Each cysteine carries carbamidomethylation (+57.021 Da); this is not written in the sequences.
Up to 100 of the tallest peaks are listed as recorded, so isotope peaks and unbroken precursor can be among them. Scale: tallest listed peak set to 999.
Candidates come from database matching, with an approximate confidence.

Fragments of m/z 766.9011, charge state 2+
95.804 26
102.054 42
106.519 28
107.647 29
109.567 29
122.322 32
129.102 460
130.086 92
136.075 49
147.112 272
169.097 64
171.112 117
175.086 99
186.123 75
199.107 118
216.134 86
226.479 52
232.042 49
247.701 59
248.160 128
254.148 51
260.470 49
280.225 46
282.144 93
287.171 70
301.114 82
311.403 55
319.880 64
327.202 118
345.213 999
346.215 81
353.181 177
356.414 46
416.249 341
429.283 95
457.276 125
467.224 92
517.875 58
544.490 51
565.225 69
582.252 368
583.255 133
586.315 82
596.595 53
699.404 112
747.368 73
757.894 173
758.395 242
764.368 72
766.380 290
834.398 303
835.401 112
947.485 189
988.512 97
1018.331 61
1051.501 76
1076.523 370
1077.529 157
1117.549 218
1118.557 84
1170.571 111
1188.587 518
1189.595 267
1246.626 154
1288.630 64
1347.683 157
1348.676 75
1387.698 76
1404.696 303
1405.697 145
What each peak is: 102.05 -> imm. E, 129.10 -> y1-H2O+, 130.09 -> y1-NH3+, 147.11 -> y1+, 169.10 -> b2-NH3+, 171.11 -> GI internal, 186.12 -> b2+, 199.11 -> PT internal, 248.16 -> y2+, 287.17 -> b3+, 327.20 -> y3-H2O+, 345.21 -> y3+, 346.22 -> y3+ isotope, 416.25 -> y4+, 429.28 -> a5+, 457.28 -> b5+, 586.32 -> b6+, 699.40 -> b7+, 747.37 -> y6+, 757.89 -> parent-H2O++, 758.40 -> parent-H2O++ isotope, 834.40 -> y7+, 835.40 -> y7+ isotope, 947.49 -> y8+, 988.51 -> b9+, 1076.52 -> y9+, 1077.53 -> y9+ isotope, 1117.55 -> b10+, 1118.56 -> b10+ isotope, 1170.57 -> b11-H2O+, 1188.59 -> b11+, 1189.60 -> b11+ isotope, 1246.63 -> y11+, 1347.68 -> y12+, 1348.68 -> y12+ isotope, 1404.70 -> y13+, 1405.70 -> y13+ isotope
Interpretation: KGTGIELSW[+15.9949]EAPTK
ID confidence: 45%
Next best: KGTGIEISW[+15.9949]EAPTK (prob. 45%)
The I/L forms fit the peaks equally well.
Precursor neutral mass: 1531.788 Da

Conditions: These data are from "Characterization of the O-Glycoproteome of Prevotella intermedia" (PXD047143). Organism(s): Prevotella intermedia ATCC 25611 = DSM 20706. Recorded for this sample: strain: ATCC 25611. Digestion: trypsin. Acquisition instrument: Orbitrap Fusion Lumos.